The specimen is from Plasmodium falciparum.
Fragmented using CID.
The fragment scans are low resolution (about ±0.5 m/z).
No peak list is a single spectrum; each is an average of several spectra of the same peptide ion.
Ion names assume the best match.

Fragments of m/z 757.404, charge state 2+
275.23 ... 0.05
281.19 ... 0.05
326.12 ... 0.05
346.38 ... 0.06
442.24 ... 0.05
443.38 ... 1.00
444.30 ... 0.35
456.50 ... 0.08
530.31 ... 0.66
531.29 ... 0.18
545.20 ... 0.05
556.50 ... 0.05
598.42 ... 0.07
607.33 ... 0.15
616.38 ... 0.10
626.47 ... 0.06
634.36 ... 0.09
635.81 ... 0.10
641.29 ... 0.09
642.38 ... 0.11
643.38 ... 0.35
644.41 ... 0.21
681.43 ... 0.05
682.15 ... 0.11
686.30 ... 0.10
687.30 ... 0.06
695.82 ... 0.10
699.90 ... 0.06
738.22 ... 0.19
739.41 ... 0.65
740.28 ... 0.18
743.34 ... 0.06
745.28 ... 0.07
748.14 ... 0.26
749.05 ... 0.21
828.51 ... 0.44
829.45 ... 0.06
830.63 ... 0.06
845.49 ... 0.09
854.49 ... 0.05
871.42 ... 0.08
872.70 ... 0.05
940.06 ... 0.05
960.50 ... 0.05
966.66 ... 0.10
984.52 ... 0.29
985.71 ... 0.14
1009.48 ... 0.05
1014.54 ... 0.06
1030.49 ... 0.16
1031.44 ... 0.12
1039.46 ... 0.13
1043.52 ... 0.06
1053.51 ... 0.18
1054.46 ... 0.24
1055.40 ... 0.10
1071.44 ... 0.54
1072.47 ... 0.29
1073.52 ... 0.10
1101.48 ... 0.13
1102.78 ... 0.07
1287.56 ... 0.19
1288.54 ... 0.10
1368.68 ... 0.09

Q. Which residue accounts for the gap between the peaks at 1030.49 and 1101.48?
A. Measured gap 70.99 versus residue mass 71.04: a match to alanine (A).

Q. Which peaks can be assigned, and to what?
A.
* 275.23 = y2+ +QK
* 346.38 = y3+ +A
* 443.38 = y4+ +P
* 530.31 = y5+ +S
* 643.38 = y6+ +L
* 828.51 = y8+ +GQ
* 1030.49 = y9+ +W(ox)
* 1101.48 = y10+ +A
* 1287.56 = y12+ +GE
* 686.30 = b6+
* 743.34 = b7+ +G
* 871.42 = b8+ +Q
* 984.52 = b9+ +L
* 1071.44 = b10+ +S
* 626.47 = y6-NH3+
* 854.49 = b8-NH3+
* 1053.51 = b10-H2O+
* 1054.46 = b10-NH3+
* 1043.52 = a10+
* 444.30 = y4+ isotope
* 531.29 = y5+ isotope
* 829.45 = y8+ isotope
* 985.71 = b9+ isotope
* 1031.44 = y9+ isotope
* 1055.40 = b10-NH3+ isotope
* 1072.47 = b10+ isotope
* 1288.54 = y12+ isotope

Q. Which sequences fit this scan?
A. LIGEAW(ox)GQLSPAQK
Posterior probability: 0.99

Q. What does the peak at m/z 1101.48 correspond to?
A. At m/z 1101.48 the ion is y10+, which denotes the last 10 residues (AWGQLSPAQK), charge 1+.